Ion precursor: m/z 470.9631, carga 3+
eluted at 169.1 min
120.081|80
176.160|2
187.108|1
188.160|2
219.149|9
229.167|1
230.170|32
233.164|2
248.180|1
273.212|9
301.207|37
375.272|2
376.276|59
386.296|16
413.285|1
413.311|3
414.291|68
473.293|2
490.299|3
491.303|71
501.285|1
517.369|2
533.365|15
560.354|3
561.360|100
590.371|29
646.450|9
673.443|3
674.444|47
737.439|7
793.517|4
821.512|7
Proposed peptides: {"(+229.16)-AIFLFVDK(+229.16)": "99%"}
Modifications: a TMT 6/10/11-plex tag on the N-terminus and a TMT 6/10/11-plex tag on K8
Error: -1.0 ppm
Backbone bonds with an ion: 7 of 7
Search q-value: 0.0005
Protein: Gamma-aminobutyric acid receptor-associated protein-like 2 (GABARAPL2, P60520)
Residues: 75-82
Precursor neutral mass: 1409.867 Da
Ions assigned: y1 376.276, y2 491.303, y3 590.371, y4 737.439, b1 301.207, b2 414.291, b3 561.360, b4 674.444, b5 821.512, y2-H2O 473.293, y6-H2O^2 490.299, a1 273.212, a2 386.296, a3 533.365, a4 646.450, a5 793.517, imm F 120.081, whole tag 230.170

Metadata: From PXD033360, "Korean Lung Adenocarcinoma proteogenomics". Origin (species): Homo sapiens. Cleaved with trypsin. Tandem mass spectra were obtained on Q Exactive by means of HCD fragmentation.